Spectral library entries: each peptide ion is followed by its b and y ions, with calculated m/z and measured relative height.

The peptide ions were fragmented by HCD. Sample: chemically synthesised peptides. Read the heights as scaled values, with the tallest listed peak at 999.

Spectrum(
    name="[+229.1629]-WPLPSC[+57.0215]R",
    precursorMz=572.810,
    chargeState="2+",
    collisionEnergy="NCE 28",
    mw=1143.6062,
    msms=[
    (175.119,120,"y1"),
    (335.150,10,"y2"),
    (416.250,500,"b1"),
    (513.302,30,"b2"),
    (519.234,100,"y4"),
    (626.386,260,"b3"),
    (632.318,30,"y5"),
    (729.371,999,"y6"),
    (810.471,50,"b5"),
    (970.502,60,"b6")
]
)

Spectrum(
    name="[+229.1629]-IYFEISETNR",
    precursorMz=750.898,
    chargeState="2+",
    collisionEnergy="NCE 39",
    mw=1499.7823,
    msms=[
    (175.119,619,"y1"),
    (289.162,130,"y2"),
    (343.254,999,"b1"),
    (390.210,539,"y3"),
    (506.318,569,"b2"),
    (519.252,90,"y4"),
    (606.284,190,"y5"),
    (653.386,350,"b3"),
    (719.368,420,"y6"),
    (782.429,949,"b4"),
    (848.411,190,"y7"),
    (895.513,310,"b5"),
    (982.545,200,"b6"),
    (995.479,320,"y8"),
    (1111.587,150,"b7"),
    (1158.543,809,"y9"),
    (1212.635,50,"b8"),
    (1326.678,160,"b9")
]
)

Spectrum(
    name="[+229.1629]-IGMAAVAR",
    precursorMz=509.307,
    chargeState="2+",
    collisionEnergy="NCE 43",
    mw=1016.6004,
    msms=[
    (175.119,999,"y1"),
    (246.156,130,"y2"),
    (343.254,200,"b1"),
    (345.224,50,"y3"),
    (400.276,240,"b2"),
    (416.262,70,"y4"),
    (487.299,80,"y5"),
    (531.316,410,"b3"),
    (602.353,849,"b4"),
    (618.339,50,"y6"),
    (673.390,919,"b5"),
    (675.361,370,"y7"),
    (772.459,140,"b6")
]
)

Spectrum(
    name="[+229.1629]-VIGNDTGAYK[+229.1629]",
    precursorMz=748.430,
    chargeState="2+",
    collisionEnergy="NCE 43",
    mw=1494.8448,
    msms=[
    (329.239,999,"b1"),
    (376.276,470,"y1"),
    (442.323,280,"b2"),
    (499.344,100,"b3"),
    (539.339,320,"y2"),
    (610.376,100,"y3"),
    (613.387,90,"b4"),
    (667.398,170,"y4"),
    (728.414,320,"b5"),
    (768.445,260,"y5"),
    (829.462,60,"b6"),
    (883.472,70,"y6"),
    (886.483,110,"b7"),
    (957.520,100,"b8"),
    (997.515,30,"y7"),
    (1054.537,110,"y8"),
    (1167.621,90,"y9")
]
)

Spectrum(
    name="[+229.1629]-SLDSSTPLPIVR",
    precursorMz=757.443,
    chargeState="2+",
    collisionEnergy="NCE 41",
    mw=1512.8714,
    msms=[
    (175.119,999,"y1"),
    (274.187,150,"y2"),
    (317.202,609,"b1"),
    (387.271,30,"y3"),
    (430.286,210,"b2"),
    (484.324,380,"y4"),
    (545.313,939,"b3"),
    (597.408,30,"y5"),
    (632.345,270,"b4"),
    (694.461,390,"y6"),
    (719.377,410,"b5"),
    (795.509,100,"y7"),
    (820.425,709,"b6"),
    (882.541,110,"y8"),
    (917.478,50,"b7"),
    (969.573,849,"y9"),
    (1030.562,340,"b8"),
    (1084.600,170,"y10"),
    (1127.615,10,"b9"),
    (1197.684,110,"y11"),
    (1240.699,40,"b10")
]
)